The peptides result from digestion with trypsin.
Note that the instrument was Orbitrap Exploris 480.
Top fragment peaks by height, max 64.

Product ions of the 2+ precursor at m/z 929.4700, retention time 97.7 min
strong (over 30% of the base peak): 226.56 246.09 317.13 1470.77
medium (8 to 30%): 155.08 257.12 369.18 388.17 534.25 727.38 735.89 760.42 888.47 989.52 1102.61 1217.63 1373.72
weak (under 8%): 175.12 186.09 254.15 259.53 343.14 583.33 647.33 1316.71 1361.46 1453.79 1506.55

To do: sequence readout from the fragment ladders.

The precursor has m/z 929.4700 and charge 2+, which gives a neutral mass of 1856.925 Da.

From the C-terminus, the y series, with water plus one proton (19.018) as its origin:
y1 175.12: +156.10 = R
y? 534.25: +359.13 = a gap, not read here
y? 647.33: +113.08 = L/I
y? 760.42: +113.09 = L/I
y? 888.47: +128.05 = Q
y? 989.52: +101.05 = T
y? 1102.61: +113.09 = L/I
y? 1217.63: +115.02 = D
y? 1316.71: +99.08 = V
y? 1373.72: +57.01 = G
y? 1470.77: +97.05 = P
Taking the last y ion from MH+ leaves 387.16 = a gap, not read here

With a proton (1.007) as the starting point, the b ladder from the N-terminus reads:
b2 246.09: +245.08 = a mass that would fit M + N
b3 317.13: +71.04 = A
b4 388.17: +71.04 = A

These singly charged ions give only part of the sequence: [245.08 Da]AAPGVDLTQLL[359.13 Da]R. L = Leu or Ile.

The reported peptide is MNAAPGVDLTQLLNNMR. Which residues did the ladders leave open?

- MN: calculated 245.083, observed 245.08
- NNM: calculated 359.126, observed 359.13
Peptide mass: 1856.924 Da (calculated).

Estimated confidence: confident
Fragment assignments: 1470.77 y13; 317.13 b3; 246.09 b2; 735.89 y13^2+; 1217.63 y10; 989.52 y8; 1102.61 y9; 1373.72 y12; 369.18 int(PGVD); 888.47 y7; 155.08 int(PG); 760.42 y6; 388.17 b4; 257.12 int(NAA); 534.25 y4; 727.38 y13-17^2+; 647.33 y5; 1316.71 y11; 254.15 int(PGV); 186.09 int(NA); 175.12 y1